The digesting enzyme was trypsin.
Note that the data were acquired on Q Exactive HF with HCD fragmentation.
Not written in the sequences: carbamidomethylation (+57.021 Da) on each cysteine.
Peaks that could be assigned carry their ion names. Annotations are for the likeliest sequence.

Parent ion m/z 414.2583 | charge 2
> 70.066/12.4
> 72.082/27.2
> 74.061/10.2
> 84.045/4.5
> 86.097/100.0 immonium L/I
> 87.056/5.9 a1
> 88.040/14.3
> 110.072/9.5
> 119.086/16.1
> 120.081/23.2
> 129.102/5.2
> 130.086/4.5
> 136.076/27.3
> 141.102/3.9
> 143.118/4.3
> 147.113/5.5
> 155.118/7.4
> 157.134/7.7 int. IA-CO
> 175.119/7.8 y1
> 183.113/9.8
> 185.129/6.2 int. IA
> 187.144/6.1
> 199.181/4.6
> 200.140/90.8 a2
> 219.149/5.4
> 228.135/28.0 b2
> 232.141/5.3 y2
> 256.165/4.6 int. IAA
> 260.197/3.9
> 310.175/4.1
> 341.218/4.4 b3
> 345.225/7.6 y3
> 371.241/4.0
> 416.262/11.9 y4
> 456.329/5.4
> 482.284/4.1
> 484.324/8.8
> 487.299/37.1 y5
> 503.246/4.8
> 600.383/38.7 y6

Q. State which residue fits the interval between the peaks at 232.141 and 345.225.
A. That is a gap of 113.084, so it matches leucine or isoleucine (L/I) (residue mass 113.084).

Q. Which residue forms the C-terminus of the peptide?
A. Arginine, written R.

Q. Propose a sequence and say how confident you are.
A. NIIAALGR
Posterior probability: 0.99